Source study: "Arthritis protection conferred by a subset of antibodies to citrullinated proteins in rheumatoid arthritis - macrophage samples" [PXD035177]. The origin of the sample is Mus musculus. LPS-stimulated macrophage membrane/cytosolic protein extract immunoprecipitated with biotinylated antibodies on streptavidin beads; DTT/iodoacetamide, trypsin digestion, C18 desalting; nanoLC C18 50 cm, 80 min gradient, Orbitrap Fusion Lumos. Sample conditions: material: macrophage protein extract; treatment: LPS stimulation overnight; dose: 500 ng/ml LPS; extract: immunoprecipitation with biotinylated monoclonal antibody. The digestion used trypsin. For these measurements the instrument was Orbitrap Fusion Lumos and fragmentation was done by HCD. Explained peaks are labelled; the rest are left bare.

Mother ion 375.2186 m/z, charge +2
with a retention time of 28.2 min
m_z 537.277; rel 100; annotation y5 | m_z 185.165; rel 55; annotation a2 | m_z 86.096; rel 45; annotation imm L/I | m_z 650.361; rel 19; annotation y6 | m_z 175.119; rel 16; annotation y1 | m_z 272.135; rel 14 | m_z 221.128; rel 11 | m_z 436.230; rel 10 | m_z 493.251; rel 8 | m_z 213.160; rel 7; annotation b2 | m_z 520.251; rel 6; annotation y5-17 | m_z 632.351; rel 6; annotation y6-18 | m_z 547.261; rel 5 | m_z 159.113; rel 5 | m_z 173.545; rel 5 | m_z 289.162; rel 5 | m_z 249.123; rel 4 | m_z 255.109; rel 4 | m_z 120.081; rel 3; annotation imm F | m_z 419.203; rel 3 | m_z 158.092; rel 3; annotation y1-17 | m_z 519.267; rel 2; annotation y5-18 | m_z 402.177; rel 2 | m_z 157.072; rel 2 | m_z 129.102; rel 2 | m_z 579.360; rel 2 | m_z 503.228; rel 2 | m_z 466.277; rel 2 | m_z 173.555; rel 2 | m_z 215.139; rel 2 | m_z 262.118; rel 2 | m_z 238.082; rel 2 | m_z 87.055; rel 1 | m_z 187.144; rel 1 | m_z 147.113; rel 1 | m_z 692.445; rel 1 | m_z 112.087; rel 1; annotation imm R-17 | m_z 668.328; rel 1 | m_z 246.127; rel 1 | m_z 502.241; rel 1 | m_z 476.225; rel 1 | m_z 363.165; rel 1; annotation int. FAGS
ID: VLFAGSR
Assignment confidence: 70%
Not ruled out: none in contention
Measured neutral mass: 748.423 Da